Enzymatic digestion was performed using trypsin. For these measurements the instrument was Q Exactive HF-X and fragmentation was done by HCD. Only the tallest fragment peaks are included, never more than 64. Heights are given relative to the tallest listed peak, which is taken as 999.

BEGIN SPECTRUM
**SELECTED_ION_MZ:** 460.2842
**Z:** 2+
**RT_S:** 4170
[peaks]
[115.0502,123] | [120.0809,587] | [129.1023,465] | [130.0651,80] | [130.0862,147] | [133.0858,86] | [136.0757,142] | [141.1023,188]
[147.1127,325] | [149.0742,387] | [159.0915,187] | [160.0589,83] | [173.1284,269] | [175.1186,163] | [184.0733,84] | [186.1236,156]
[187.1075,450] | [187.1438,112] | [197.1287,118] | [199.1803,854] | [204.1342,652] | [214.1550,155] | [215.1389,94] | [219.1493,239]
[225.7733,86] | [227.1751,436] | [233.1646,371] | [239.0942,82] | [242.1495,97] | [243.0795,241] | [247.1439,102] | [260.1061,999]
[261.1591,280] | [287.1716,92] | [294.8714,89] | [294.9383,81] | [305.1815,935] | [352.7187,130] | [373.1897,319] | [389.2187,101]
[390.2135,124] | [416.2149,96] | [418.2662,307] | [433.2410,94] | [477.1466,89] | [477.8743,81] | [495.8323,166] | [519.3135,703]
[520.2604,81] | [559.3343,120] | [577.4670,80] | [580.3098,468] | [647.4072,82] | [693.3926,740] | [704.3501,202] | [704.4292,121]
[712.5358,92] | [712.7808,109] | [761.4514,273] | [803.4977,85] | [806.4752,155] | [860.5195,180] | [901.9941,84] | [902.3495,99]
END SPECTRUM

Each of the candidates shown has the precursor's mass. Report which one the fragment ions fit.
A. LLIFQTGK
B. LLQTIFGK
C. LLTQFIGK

Choose A, LLIFQTGK.

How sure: 99%
Annotated peaks: 120.0809 is immonium F; 129.1023 is y(1)-H2O+; 130.0862 is y(1)-NH3+; 147.1127 is y(1)+; 186.1236 is y(2)-H2O+; 187.1075 is y(2)-NH3+; 199.1803 is a(2)+; 204.1342 is y(2)+; 227.1751 is b(2)+; 287.1716 is y(3)-H2O+; 305.1815 is y(3)+; 389.2187 is int IFQ; 416.2149 is y(4)-NH3+; 433.2410 is y(4)+; 580.3098 is y(5)+; 693.3926 is y(6)+; 806.4752 is y(7)+